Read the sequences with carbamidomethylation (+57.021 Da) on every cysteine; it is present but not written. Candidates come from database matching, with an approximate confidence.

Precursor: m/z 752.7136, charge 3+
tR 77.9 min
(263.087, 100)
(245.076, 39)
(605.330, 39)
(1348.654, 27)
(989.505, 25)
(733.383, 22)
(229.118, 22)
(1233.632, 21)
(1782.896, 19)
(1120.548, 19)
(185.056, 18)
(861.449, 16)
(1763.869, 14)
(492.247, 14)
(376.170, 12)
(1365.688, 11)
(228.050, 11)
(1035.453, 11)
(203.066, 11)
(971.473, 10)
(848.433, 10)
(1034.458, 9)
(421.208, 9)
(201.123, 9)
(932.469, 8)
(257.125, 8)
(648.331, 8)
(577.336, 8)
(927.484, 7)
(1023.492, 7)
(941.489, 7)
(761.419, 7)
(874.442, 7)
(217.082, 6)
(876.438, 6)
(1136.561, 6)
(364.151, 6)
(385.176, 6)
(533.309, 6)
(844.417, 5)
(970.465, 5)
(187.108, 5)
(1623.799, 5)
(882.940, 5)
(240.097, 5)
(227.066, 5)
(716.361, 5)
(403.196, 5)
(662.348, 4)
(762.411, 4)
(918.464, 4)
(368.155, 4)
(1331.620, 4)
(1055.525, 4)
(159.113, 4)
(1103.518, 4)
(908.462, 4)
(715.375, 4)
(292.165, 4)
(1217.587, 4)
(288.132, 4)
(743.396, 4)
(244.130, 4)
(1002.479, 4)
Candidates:
* KYEAIQQQMLDKFASVIDE | very strong
Calculated monoisotopic mass: 2255.1144 Da; Precursor mass error: +2.0 ppm; Share of listed intensity explained: 71%; Protein match: V-type proton ATPase catalytic subunit A (SMACR_07533, A0A8S8ZUJ3); Organism: Sordaria macrospora; Observed mass: 2255.119 Da
Peaks accounted for:
(263.087, 100) y2
(245.076, 39) y2-18
(605.330, 39) b5
(1348.654, 27) b11
(989.505, 25) b8
(733.383, 22) b6
(229.118, 22) LD internal
(1233.632, 21) b10
(1782.896, 19) none
(1120.548, 19) b9
(185.056, 18) none
(861.449, 16) b7
(1763.869, 14) b15-18
(492.247, 14) b4
(376.170, 12) y3
(1365.688, 11) none
(228.050, 11) none
(1035.453, 11) none
(203.066, 11) none
(971.473, 10) none
(848.433, 10) none
(1034.458, 9) none
(421.208, 9) b3
(201.123, 9) LD-28 internal
(932.469, 8) b16-17(2+)
(257.125, 8) QQ internal
(648.331, 8) none
(577.336, 8) a5
(927.484, 7) none
(1023.492, 7) y9
(941.489, 7) none
(761.419, 7) none
(874.442, 7) y15-17(2+)
(217.082, 6) none
(876.438, 6) none
(1136.561, 6) y10
(364.151, 6) YEA internal
(385.176, 6) none
(533.309, 6) none
(844.417, 5) b7-17
(970.465, 5) none
(187.108, 5) SV internal
(1623.799, 5) b13
(882.940, 5) y15(2+)
(240.097, 5) none
(227.066, 5) none
(716.361, 5) b6-17
(403.196, 5) b3-18
(662.348, 4) none
(762.411, 4) none
(918.464, 4) y16(2+)
(368.155, 4) none
(1331.620, 4) b11-17
(1055.525, 4) y18-18(2+)
(159.113, 4) SV-28 internal
(1103.518, 4) b9-17
(908.462, 4) y8
(715.375, 4) b6-18
(292.165, 4) b2
(1217.587, 4) none
(288.132, 4) none
(743.396, 4) none
(244.130, 4) DK internal
(1002.479, 4) none

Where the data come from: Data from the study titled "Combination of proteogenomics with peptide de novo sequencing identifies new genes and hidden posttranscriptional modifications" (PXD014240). Sample species: Sordaria macrospora. Sample details: strain: R19027 (wild type); genotype: wild type; genome: PRJNA391581; material: mycelium; time: 7 days; medium: BMM liquid medium; method: trypsin digestion, pH 8. Protease used: trypsin.